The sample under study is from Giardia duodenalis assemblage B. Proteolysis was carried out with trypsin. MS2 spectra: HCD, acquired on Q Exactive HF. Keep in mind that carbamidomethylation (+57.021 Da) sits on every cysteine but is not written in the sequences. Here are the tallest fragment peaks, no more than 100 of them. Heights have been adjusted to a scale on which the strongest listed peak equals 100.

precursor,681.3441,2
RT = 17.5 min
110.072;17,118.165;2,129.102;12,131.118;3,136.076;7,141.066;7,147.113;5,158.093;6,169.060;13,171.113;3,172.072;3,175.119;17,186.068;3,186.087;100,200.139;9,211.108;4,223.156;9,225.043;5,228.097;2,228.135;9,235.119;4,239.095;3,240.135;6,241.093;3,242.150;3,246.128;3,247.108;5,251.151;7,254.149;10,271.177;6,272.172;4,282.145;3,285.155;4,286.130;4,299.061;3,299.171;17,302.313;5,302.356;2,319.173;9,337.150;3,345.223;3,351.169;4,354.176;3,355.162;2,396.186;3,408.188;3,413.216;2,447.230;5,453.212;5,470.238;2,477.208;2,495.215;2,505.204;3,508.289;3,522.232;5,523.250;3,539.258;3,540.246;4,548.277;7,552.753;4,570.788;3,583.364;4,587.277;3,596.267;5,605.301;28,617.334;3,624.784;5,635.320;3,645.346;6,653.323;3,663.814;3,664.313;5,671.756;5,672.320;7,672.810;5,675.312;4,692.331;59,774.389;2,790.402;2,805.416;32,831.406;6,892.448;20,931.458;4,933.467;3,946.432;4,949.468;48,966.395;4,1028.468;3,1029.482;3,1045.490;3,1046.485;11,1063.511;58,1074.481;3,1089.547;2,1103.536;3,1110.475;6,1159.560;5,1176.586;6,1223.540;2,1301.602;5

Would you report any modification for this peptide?
No.

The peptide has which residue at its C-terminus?
The residue is arginine (R).

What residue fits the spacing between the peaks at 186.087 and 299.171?
Gap of 113.084 observed, consistent with residue mass 113.084 for leucine or isoleucine (L/I).

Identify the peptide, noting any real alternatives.
ANINGSLSGTQGSR - confident

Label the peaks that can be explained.
186.087  b2
692.331  y7
1063.511  y11
949.468  y10
805.416  y8
605.301  y6
892.448  y9
299.171  b3
175.119  y1
169.060  b2-NH3
1046.485  y11-NH3
319.173  y3
228.135  int. NI
200.139  int. NI-CO
548.277  y5
158.093  a2
1176.586  y12
271.177  a3
447.230  y4
1159.560  y12-NH3
453.212  b5-NH3
540.246  b6-NH3
931.458  y10-H2O
285.155  int. ING
396.186  b4-NH3
282.145  b3-NH3
653.323  b7-NH3
539.258  b6-H2O
172.072  int. NG
523.250  y11-H2O++
470.238  b5
413.216  b4

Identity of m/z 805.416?
For m/z 805.416, the assignment is y8: the last 8 residues (LSGTQGSR), charge 1+.